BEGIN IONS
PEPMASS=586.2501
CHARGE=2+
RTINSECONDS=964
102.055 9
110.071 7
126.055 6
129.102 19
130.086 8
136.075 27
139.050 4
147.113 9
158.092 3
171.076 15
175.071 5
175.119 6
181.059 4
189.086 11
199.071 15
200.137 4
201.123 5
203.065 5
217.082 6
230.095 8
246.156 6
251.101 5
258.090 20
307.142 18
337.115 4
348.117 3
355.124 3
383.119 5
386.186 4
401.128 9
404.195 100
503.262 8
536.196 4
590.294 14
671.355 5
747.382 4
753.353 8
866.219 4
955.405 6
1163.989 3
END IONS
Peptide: ESSDYSVPC(cam)K
Conf.: secure
Elemental formula: C48H74N12O20S
Calculated mass: 1170.4863 Da
Error: -0.6 ppm
Explained intensity: 77%
Bond coverage: 7 of 9
Source protein: Serine-protein kinase ATM (ATM, Q13315)
Protein positions: 376-385
Species: Homo sapiens
Neutral mass: 1170.486 Da
Residues whose order the peaks leave open: E1-S2, S3-D4
Peaks accounted for: 147.11 [y(1)], 307.14 [y(2)], 404.20 [y(3)], 503.26 [y(4)], 590.29 [y(5)], 753.35 [y(6)], 955.41 [y(8)], 217.08 [b(2)], 129.10 [y(1)-18], 130.09 [y(1)-17], 386.19 [y(3)-18], 199.07 [b(2)-18], 401.13 [b(4)-18], 102.06 [a(1)], 189.09 [a(2)], 175.07 [int SS], 203.07 [int SD], 230.10 [int PC(cam)-28], 251.10 [int YS], 258.09 [int PC(cam)], 136.08 [immonium Y]

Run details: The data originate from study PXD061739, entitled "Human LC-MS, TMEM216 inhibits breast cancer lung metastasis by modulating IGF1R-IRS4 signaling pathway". The sample is from Homo sapiens. Protein cleavage by trypsin. Peptides were fragmented with HCD and the spectra were recorded on Q Exactive.